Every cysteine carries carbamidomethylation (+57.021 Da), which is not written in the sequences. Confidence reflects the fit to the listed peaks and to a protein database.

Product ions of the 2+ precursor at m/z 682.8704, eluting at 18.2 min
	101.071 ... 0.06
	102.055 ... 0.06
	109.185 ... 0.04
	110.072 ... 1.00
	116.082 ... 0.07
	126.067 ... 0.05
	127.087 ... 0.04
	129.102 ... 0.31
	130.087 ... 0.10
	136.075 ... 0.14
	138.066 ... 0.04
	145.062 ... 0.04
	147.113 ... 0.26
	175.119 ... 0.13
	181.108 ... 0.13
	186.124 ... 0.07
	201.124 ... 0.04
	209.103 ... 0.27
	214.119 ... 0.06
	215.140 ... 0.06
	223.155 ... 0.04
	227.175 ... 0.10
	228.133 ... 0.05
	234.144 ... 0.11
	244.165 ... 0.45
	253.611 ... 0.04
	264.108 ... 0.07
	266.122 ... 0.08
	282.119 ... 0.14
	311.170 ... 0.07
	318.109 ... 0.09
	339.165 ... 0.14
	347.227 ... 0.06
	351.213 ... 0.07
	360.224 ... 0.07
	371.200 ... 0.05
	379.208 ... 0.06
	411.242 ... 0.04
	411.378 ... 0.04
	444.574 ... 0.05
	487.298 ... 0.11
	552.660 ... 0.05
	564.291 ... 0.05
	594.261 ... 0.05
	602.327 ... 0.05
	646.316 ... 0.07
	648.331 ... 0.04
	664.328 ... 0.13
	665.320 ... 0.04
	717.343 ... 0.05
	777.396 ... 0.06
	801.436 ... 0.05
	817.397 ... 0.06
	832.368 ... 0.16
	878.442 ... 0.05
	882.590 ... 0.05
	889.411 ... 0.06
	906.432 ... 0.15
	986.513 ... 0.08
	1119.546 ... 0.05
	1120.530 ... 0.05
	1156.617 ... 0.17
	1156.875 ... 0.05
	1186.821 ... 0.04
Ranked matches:
1. HAGIANNVEVNVK, very strong
Elemental formula: C58H97N19O19
Mass error: +4.0 ppm
Intensity explained: 50%
Cleavages seen: 9 of 12
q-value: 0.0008
Protein: CTP synthase (pyrG, E6MJ28)
Residues whose order the peaks leave open: H1-A2, A5-N6, N7-V8
Labelled peaks: [(102.055, "immonium E"), (110.072, "immonium H"), (129.102, "y1-H2O"), (130.087, "y1-NH3"), (147.113, "y1"), (181.108, "a2"), (186.124, "NV-CO internal"), (209.103, "b2"), (214.119, "NV internal"), (266.122, "b3"), (351.213, "a4"), (360.224, "y3"), (379.208, "b4"), (564.291, "b6"), (777.396, "b8"), (801.436, "y7"), (878.442, "a9"), (889.411, "b9-NH3"), (906.432, "b9"), (986.513, "y9"), (1119.546, "b11"), (1156.617, "y11")]

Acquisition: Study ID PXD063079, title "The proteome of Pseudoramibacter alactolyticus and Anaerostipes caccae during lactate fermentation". The study's record names Anaerostipes caccae and Pseudoramibacter alactolyticus. Sample details: material: cells; time: mid-exponential phase. Protease for the digest: trypsin. Instrument = Q Exactive; fragmentation = HCD.